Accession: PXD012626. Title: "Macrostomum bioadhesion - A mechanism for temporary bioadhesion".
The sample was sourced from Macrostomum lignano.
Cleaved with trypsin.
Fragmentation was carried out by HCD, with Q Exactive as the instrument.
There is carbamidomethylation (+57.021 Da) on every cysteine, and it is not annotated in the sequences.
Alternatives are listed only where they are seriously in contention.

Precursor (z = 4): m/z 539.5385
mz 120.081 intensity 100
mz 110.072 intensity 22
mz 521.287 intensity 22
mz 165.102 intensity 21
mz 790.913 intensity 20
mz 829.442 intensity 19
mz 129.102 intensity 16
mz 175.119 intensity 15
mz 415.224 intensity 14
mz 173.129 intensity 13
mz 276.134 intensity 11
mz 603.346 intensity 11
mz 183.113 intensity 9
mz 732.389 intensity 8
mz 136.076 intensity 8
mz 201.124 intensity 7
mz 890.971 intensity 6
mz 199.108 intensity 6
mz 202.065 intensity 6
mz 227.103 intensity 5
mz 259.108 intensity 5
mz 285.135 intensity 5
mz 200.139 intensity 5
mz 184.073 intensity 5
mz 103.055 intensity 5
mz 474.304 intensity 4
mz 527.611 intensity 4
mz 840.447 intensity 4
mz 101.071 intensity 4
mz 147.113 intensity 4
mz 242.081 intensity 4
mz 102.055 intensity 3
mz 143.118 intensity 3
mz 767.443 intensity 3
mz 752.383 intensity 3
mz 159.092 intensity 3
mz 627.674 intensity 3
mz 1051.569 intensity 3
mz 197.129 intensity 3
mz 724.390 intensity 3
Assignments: 175.119 = y1 +R; 474.304 = y4 +VTV; 603.346 = y5 +E; 732.389 = y6 +E; 829.442 = y7 +P; 415.224 = y7++; 790.913 = y13++; 527.611 = y13+++; 840.447 = y14++ +V; 276.134 = b2 +FQ; 259.108 = b2-NH3; 173.129 = int(VT-CO); 183.113 = int(VT-H2O); 197.129 = int(VP); 199.108 = int(PE-CO); 201.124 = int(VT); 227.103 = int(PE); 285.135 = int(FH); 752.383 = int(PVRDFH); 101.071 = imm. Q; 102.055 = imm. E; 110.072 = imm. H; 120.081 = imm. F
Matches:
1. FQVTVPVRDFHPEEVTVR (secure, 99%)
Modifications: none
Monoisotopic mass: 2154.1222 Da
Mass error: +1.3 ppm
Share of listed intensity explained: 71%
Bond coverage: 8 of 17
Protein: SHSP domain-containing protein (BOX15_Mlig011207g2, A0A267EKQ7)
Location: 180-197
Taxon: Macrostomum lignano
Precursor neutral mass: 2154.125 Da
Residues the ladder does not order: F1-Q2, V3-T4, P6-H11, V15-V17